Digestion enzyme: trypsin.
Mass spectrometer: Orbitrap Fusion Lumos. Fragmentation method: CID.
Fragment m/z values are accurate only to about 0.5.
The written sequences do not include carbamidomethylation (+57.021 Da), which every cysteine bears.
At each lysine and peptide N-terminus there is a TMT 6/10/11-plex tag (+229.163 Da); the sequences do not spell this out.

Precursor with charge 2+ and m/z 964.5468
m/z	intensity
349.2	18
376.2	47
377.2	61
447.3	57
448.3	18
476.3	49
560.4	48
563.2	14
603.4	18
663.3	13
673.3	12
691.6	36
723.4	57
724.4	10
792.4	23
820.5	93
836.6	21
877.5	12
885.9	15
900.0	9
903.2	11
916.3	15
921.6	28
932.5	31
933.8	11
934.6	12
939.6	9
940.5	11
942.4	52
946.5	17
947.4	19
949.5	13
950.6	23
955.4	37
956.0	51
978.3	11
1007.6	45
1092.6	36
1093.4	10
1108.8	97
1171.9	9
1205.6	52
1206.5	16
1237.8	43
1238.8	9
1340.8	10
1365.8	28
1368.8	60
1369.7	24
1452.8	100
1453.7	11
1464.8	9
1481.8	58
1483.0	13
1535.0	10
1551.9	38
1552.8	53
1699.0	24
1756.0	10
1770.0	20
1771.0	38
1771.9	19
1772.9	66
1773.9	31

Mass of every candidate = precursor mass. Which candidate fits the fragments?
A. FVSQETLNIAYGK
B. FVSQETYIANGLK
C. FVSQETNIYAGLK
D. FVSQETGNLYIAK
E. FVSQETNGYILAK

FVSQETGNLYIAK, choice D. The counts of b and y ions that match are 15 for A, 14 for B, 15 for C, 24 for D and 21 for E.

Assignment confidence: 99%
Interpreted peaks:
- y1, 376.2
- y2, 447.3
- y3, 560.4
- y4, 723.4
- y5, 836.6
- y6, 950.6
- y7, 1007.6
- y8, 1108.8
- y9, 1237.8
- y10, 1365.8
- y11, 1452.8
- y12, 1551.9
- b1, 377.2
- b2, 476.3
- b3, 563.2
- b4, 691.6
- b5, 820.5
- b6, 921.6
- b8, 1092.6
- b9, 1205.6
- b10, 1368.8
- b11, 1481.8
- b12, 1552.8
- b4-18, 673.3
- b11-17, 1464.8
- a1, 349.2
- a5, 792.4
- precursor-18^2, 956.0
- y4+i, 724.4
- b8+i, 1093.4
- b9+i, 1206.5
- y9+i, 1238.8
- b10+i, 1369.7
- y11+i, 1453.7
- b11+i, 1483.0